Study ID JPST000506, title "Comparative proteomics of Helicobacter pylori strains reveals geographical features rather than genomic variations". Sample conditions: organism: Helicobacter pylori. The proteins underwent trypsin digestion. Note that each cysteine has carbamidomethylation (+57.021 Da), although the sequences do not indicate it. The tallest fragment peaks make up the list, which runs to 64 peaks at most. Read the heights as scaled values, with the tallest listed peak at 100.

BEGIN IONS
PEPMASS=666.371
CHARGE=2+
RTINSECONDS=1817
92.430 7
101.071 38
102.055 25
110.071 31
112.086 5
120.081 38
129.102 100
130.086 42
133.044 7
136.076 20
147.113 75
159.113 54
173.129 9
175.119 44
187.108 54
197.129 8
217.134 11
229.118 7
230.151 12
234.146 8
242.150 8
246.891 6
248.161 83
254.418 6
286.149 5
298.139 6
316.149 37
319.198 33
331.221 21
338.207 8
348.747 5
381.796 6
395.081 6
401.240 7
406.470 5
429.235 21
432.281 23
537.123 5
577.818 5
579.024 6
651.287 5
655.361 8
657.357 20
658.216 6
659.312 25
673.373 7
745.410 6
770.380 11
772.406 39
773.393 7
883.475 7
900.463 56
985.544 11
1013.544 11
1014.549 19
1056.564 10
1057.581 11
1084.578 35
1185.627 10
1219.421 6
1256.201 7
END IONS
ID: ERLEMIQLATK
Posterior probability: 0.99
Modifications: none; Molecular formula: C57H102N16O18S; Matched intensity: 54%; Species: Helicobacter pylori; Stretches of unproven order: E1-R2, L3-M5
Ions assigned: imm. Q (101.071) | a1 (102.055) | imm. R-NH3 (112.086) | y1-H2O (129.102) | y1-NH3 (130.086) | y1 (147.113) | y2-H2O (230.151) | internal-IQ (242.150) | y2 (248.161) | b2 (286.149) | y3 (319.198) | y4 (432.281) | precursor-H2O²⁺ (657.357) | b5 (659.312) | b6 (772.406) | b7 (900.463) | a8 (985.544) | b8 (1013.544) | b9 (1084.578) | b10 (1185.627)